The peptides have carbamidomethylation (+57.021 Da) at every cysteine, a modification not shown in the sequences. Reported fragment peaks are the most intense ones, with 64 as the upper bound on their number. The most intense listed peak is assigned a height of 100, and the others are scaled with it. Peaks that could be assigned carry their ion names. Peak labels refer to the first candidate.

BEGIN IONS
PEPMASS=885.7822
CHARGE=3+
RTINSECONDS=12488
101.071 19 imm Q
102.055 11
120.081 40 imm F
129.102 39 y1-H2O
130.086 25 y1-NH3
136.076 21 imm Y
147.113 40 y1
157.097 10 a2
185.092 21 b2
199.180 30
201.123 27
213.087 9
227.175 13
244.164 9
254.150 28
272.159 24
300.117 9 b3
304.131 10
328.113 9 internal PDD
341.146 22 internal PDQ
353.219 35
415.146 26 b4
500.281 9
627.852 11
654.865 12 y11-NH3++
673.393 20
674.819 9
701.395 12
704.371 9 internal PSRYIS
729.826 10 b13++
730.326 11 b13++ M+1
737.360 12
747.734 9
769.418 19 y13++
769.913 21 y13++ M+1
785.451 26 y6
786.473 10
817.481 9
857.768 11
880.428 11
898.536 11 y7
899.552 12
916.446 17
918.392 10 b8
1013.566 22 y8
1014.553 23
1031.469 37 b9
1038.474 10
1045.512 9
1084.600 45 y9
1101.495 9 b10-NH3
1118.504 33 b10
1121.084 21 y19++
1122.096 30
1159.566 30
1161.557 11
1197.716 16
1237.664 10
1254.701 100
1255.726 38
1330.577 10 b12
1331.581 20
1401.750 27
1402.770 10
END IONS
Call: SPDDPSRYISPDQLADLYKSFIK (0.99)
Molecular formula: C120H183N29O39; Calculated monoisotopic mass: 2654.3228 Da; Precursor mass error: +0.7 ppm; Share of listed intensity explained: 46%; Backbone bonds with an ion: 13 of 22; Source protein: Alpha-enolase (ENO1, P06733); Organism: Homo sapiens

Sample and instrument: This sample is of Homo sapiens origin. Sample details: method: Q Exactive, LC-MS/MS. Proteins were digested with trypsin. For these spectra the fragmentation method was HCD.